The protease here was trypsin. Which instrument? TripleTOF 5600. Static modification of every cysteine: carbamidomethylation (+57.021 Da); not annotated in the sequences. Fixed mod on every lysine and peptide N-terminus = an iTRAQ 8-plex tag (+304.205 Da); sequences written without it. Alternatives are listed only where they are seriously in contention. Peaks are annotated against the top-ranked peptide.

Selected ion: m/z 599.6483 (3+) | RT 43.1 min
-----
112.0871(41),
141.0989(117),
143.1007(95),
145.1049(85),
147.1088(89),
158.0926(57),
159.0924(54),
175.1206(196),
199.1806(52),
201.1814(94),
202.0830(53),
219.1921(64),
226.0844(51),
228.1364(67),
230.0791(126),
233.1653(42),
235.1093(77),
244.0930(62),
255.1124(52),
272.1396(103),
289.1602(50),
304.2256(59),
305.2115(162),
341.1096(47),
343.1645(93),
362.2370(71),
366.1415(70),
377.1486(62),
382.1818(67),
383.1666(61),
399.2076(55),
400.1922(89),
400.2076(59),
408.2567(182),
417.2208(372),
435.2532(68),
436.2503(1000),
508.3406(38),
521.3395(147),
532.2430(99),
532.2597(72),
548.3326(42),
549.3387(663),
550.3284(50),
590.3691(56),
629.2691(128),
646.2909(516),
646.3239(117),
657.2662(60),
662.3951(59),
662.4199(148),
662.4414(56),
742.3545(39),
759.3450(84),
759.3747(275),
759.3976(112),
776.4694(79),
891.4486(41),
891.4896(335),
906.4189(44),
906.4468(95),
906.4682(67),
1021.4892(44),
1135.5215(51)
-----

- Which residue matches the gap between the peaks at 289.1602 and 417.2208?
  A gap of 128.0606 fits glutamine (Q), residue mass 128.0586.

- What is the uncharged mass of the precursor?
  In daltons, 1795.923, from (m/z − 1.00728) × 3.

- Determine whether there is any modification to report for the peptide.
  Nope.

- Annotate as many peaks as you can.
  y1 +R (175.1206), y2 +N (289.1602), y3 +Q (417.2208), y4 +D (532.2430), y5 +N (646.2909), y6 +L (759.3747), y7 +F (906.4468), y8 +D (1021.4892), y9 +N (1135.5215), b1 +M (436.2503), b2 +L (549.3387), b3 +L (662.4199), b4 +N (776.4694), b5 +D (891.4896), y1-NH3 (158.0926), y2-NH3 (272.1396), y3-H2O (399.2076), y3-NH3 (400.1922), y5-NH3 (629.2691), y6-NH3 (742.3545), a1 (408.2567), a2 (521.3395), ND-CO internal (202.0830), LN internal (228.1364), ND internal (230.0791), DQ internal (244.0930), LND internal (343.1645), NDF internal (377.1486), immonium R-NH3 (112.0871), cleaved tag (305.2115)

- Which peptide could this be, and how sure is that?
  MLLNDFLNDQNR - 0.99

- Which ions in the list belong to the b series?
  b1, b2, b3, b4 and b5.

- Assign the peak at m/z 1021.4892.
  The peak at m/z 1021.4892 comes from y8, that is, the last 8 residues (DFLNDQNR), charge 1+.

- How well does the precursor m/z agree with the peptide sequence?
  theoretical_mz=599.6471; error=+2.1 ppm.